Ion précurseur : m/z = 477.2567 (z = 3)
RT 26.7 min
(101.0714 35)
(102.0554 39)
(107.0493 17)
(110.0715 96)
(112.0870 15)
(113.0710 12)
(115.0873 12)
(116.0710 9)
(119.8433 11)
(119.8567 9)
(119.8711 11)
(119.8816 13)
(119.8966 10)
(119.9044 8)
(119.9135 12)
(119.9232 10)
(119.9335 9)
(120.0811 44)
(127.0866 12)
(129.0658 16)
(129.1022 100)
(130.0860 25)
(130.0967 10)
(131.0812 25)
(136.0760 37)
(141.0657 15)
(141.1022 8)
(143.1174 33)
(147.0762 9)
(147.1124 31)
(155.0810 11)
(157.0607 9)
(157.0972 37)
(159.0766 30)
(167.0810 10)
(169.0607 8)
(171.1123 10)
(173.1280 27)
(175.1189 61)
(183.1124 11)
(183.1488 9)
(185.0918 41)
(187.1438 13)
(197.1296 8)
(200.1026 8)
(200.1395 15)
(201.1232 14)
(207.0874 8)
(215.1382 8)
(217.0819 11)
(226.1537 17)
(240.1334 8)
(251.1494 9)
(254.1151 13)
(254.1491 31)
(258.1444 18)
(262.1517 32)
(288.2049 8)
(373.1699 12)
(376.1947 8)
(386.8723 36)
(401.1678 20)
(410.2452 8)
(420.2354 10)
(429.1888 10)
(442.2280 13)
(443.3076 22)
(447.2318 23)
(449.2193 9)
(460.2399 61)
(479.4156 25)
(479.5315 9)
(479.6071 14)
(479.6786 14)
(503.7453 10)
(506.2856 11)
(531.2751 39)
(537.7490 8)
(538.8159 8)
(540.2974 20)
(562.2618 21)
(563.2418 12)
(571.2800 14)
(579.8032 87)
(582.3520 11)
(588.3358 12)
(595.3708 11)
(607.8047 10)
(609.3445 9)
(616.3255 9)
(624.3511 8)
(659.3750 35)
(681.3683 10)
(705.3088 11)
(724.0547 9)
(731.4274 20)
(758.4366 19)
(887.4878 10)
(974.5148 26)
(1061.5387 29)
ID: ASLPSSEVAKPSEK (confidence 99%)
Mods: none
Chemical formula: C61H104N16O23
Precursor error: +1.6 ppm
Species: Homo sapiens
Order not shown by the fragments: A1-S2, P11-E13
Peak labels:
129.10  y1-H2O
579.80  y11 2+
460.24  y4
102.06  immonium E
531.28  y10 2+
386.87  y11 3+
659.38  y6
147.11  y1
254.15  b3-H2O
159.08  b2
1061.54  y10
974.51  y9
131.08  a2
130.09  y1-NH3
401.17  internal PSSE
758.44  y7
258.14  y2-H2O
141.07  b2-H2O
442.23  y4-H2O
588.34  y5
887.49  y8

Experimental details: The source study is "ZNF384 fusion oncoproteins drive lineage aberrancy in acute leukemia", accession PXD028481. The biological material was derived from Homo sapiens. The protein sample was treated with trypsin for digestion. Acquired on Q Exactive with HCD.